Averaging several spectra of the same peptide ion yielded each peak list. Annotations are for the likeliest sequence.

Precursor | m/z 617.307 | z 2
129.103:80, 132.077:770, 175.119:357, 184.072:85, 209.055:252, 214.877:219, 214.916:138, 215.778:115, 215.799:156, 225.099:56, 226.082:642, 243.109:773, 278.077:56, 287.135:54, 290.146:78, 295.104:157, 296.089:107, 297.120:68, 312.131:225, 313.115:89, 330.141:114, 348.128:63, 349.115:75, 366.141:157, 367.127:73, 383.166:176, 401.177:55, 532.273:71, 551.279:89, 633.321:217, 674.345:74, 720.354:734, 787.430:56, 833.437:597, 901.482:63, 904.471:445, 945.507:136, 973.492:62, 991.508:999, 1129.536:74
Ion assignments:
* 175.119 = y1
* 225.099 = b2-H2O
* 226.082 = b2-NH3
* 243.109 = b2
* 287.135 = y2-NH3
* 312.131 = b3-H2O
* 313.115 = b3-NH3
* 330.141 = b3
* 383.166 = b4-H2O
* 401.177 = b4
* 532.273 = y4
* 551.279 = y10-H2O++
* 633.321 = y5
* 720.354 = y6
* 833.437 = y7
* 904.471 = y8
* 973.492 = y9-H2O
* 991.508 = y9
First choice: NQSALSTS(+27.99)IER - very likely, 95%
PTMs: formylation on S8
Elemental formula: C49H84N16O21
Calculated mass: 1232.5997 Da
Backbone bonds with an ion: 7 of 10
Stretches of unproven order: N1-Q2, S8-E10

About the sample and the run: The sample analysed here came from Escherichia coli. The experiment used HCD for fragmentation.